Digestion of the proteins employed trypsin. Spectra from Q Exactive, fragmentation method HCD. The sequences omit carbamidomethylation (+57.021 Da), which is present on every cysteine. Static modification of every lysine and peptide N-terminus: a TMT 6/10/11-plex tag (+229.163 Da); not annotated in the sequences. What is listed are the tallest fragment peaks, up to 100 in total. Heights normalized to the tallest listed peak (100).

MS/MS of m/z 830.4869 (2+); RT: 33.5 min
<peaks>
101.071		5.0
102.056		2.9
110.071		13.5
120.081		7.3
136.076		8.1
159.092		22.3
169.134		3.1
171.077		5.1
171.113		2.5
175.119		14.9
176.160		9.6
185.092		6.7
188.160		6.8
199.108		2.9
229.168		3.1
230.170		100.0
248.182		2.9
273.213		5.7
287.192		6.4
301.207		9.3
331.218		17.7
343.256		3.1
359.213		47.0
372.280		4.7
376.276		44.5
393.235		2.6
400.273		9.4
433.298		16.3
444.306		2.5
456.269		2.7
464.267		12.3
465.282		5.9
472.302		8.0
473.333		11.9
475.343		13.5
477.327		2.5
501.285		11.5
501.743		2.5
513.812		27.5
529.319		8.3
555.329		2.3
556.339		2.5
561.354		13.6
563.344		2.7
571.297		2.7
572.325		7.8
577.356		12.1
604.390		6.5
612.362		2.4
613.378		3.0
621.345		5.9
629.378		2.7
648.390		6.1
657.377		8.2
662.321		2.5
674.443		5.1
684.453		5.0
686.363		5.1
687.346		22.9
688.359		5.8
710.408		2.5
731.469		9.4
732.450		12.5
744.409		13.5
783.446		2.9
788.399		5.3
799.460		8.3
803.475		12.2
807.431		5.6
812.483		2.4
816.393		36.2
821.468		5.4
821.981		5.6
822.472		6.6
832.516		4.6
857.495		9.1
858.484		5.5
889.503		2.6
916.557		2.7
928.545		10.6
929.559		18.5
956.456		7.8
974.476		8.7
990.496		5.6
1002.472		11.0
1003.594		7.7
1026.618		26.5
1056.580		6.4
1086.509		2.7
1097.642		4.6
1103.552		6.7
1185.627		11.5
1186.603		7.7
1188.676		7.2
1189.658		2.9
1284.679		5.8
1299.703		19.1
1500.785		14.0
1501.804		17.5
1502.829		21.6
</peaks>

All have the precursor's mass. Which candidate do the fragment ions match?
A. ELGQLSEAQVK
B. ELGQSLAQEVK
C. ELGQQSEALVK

The answer is ELGQSLAQEVK, option B.

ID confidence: 99%
Fragment ions: 101.07 = imm(Q) | 102.06 = imm(E) | 230.17 = intact tag | 331.22 = a1 | 359.21 = b1 | 376.28 = y1 | 393.24 = y5-H2O^2 | 444.31 = a2 | 472.30 = b2 | 475.34 = y2 | 529.32 = b3 | 604.39 = y3 | 629.38 = a4 | 657.38 = b4 | 732.45 = y4 | 744.41 = b5 | 803.48 = y5 | 821.47 = precursor-H2O^2 | 821.98 = precursor-NH3^2 | 857.50 = b6 | 916.56 = y6 | 928.55 = b7 | 1003.59 = y7 | 1056.58 = b8 | 1185.63 = b9 | 1188.68 = y9 | 1284.68 = b10